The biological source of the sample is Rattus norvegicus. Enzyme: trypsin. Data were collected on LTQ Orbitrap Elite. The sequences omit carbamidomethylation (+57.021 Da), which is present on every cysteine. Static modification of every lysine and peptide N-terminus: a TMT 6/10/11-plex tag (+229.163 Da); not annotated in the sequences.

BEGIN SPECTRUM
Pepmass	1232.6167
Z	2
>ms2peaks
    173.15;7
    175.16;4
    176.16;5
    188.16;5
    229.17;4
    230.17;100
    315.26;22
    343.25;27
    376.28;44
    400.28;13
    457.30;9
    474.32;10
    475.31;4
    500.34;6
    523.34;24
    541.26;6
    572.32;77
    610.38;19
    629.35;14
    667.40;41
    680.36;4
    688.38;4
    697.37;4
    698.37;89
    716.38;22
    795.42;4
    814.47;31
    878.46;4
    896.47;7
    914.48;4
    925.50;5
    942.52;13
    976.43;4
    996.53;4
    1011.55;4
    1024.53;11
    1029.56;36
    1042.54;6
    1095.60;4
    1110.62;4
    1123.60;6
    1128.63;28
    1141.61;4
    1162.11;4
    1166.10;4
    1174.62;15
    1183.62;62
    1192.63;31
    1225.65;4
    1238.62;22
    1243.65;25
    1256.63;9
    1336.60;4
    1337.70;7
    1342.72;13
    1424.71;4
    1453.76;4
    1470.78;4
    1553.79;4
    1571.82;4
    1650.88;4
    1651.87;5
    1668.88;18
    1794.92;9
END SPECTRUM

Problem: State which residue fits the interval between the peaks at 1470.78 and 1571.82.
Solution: The gap comes to 101.04. The residue that fits is threonine (T), residue mass 101.05.

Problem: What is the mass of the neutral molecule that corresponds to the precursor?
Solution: That works out to 2463.219 Da: (m/z − 1.00728) × 2.

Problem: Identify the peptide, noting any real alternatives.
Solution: LGGDGS[Phospho]PTQVDVSQFGSFK
ID confidence: 0.98
Could also be: none found

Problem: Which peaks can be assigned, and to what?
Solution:
230.17  tag ion
698.37  b6-H3PO4+
572.32  b4+
1183.62  precursor-H3PO4++
376.28  y1+
667.40  y4+
1029.56  y7+
814.47  y5+
1128.63  y8+
343.25  b1+
1243.65  y9+
523.34  y2+
1238.62  b11-H3PO4+
315.26  a1+
610.38  y3+
1668.88  y13+
629.35  b5+
400.28  b2+
942.52  y6+
1342.72  y10+
1024.53  b9-H3PO4+
457.30  b3+
1794.92  y15-H3PO4+
896.47  b8-H3PO4+
1337.70  b12-H3PO4+
1123.60  b10-H3PO4+
541.26  internal PTQVD
925.50  y6-NH3+
1651.87  y13-NH3+
1470.78  y11+
1225.65  y9-H2O+
795.42  b7-H3PO4+
1424.71  b13-H3PO4+
1336.60  b11+
1650.88  y13-H2O+
976.43  b8-H2O+
1110.62  y8-H2O+
1453.76  y11-NH3+
1571.82  y12+
1011.55  y7-H2O+

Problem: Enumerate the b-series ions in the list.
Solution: b1, b2, b3, b4, b5 and b11.

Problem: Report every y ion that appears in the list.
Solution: y1, y2, y3, y4, y5, y6, y7, y8, y9, y10, y11, y12 and y13.

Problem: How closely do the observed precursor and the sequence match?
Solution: Calculated m/z: 1232.6117; error: +4.0 ppm.

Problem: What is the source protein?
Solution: Microtubule-associated protein 1B (Map1b, P15205), residues 1489 to 1507.